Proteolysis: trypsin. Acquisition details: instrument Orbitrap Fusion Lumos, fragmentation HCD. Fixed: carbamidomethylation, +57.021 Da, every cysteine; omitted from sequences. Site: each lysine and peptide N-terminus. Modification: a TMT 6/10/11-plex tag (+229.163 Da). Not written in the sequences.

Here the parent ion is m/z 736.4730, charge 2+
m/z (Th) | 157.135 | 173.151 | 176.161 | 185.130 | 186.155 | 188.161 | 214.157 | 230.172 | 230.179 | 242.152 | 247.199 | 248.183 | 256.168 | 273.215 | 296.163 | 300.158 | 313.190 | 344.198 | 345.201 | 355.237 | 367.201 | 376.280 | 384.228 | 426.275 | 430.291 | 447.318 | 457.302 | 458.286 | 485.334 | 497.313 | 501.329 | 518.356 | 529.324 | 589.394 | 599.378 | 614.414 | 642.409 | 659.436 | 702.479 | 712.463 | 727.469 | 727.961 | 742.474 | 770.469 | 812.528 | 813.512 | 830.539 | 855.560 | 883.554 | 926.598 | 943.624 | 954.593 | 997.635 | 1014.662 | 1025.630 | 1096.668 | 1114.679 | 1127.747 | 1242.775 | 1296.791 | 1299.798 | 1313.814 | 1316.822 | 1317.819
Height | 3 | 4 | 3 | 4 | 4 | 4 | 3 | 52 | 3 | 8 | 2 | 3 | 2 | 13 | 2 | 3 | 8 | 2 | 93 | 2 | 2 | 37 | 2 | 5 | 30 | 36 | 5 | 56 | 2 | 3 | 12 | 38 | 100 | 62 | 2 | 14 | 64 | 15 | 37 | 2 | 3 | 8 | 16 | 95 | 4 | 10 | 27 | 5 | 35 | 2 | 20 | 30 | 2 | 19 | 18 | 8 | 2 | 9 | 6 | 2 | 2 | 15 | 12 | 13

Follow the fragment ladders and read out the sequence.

Precursor record: m/z 736.4730 | charge 2+ | neutral mass 1470.931 Da.

In the y series, reading runs from the C-terminus and begins at water plus a proton (19.018):
y1 376.280: +357.262 = K(+229.16)
y2 447.318: +71.038 = A
y3 518.356: +71.038 = A
y4 589.394: +71.038 = A
y5 702.479: +113.085 = L/I
y6 830.539: +128.060 = Q
y7 943.624: +113.085 = L/I
y8 1014.662: +71.038 = A
y9 1127.747: +113.085 = L/I
From the last y ion to the whole peptide (MH+): 344.19 = D with the terminal +229.16

Here is the b series, read from the N-terminus and starting from a proton (1.007):
b1 345.201: +344.194 = D with the terminal +229.16
b2 458.286: +113.085 = L/I
b3 529.324: +71.038 = A
b4 642.409: +113.085 = L/I
b5 770.469: +128.060 = Q
b6 883.554: +113.085 = L/I
b7 954.593: +71.039 = A
b8 1025.630: +71.037 = A
b9 1096.668: +71.038 = A
The whole peptide (MH+ - H2O) lies 357.26 above the last b ion, matching K(+229.16)

The assignment is DIALQIAAAK, and calculation gives its mass as 1470.918 Da. These steps cannot tell L from I.

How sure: 99%
Annotated peaks:
ion	m/z
y1	376.280
y2	447.318
y3	518.356
y4	589.394
y5	702.479
y6	830.539
y7	943.624
y8	1014.662
y9	1127.747
b1	345.201
b2	458.286
b3	529.324
b4	642.409
b5	770.469
b6	883.554
b7	954.593
b8	1025.630
b9	1096.668
y6-NH3	813.512
y7-NH3	926.598
y8-NH3	997.635
a2	430.291
a3	501.329
a4	614.414
a5	742.474
a6	855.560
p-H2O^2	727.469
p-NH3^2	727.961
internal-IA-CO	157.135
internal-IA	185.130
internal-LQ-CO	214.157
internal-LQ	242.152
internal-IAA	256.168
internal-ALQ	313.190
internal-LQI	355.237
internal-QIAA	384.228
internal-IALQ	426.275
cleaved tag	230.172